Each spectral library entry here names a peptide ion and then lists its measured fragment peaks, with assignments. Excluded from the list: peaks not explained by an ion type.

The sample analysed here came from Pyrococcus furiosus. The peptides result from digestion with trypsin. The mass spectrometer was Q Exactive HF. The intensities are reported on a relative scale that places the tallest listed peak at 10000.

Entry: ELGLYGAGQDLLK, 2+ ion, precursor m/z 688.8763
> 136.076  6582 <immonium Y>
> 147.113  1195 <y1>
> 215.139  10000 <a2>
> 225.124  7803 <b2-H2O>
> 243.134  2317 <b2>
> 282.148  1174 <b3-H2O>
> 300.155  5938 <b3>
> 488.307  1357 <y4>
> 673.390  2333 <y6>
> 801.446  7139 <y8>
ID confidence: firm, 99%

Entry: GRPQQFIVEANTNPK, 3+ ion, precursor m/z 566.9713
> 120.081  10000 <immonium F>
> 129.103  6318 <y1-H2O>
> 130.087  1465 <y1-NH3>
> 147.113  2234 <y1>
> 197.105  1708 <b2-NH3>
> 244.166  4903 <y2>
> 284.152  1536 <b5^2>
> 349.180  1371 <b6-NH3^2>
> 358.207  2388 <y3>
> 439.245  1264 <b4>
> 644.340  2949 <y6>
> 686.375  2385 <a6>
> 714.370  6547 <b6>
> 773.369  1919 <y7>
> 872.445  5577 <y8>
ID confidence: firm, 99%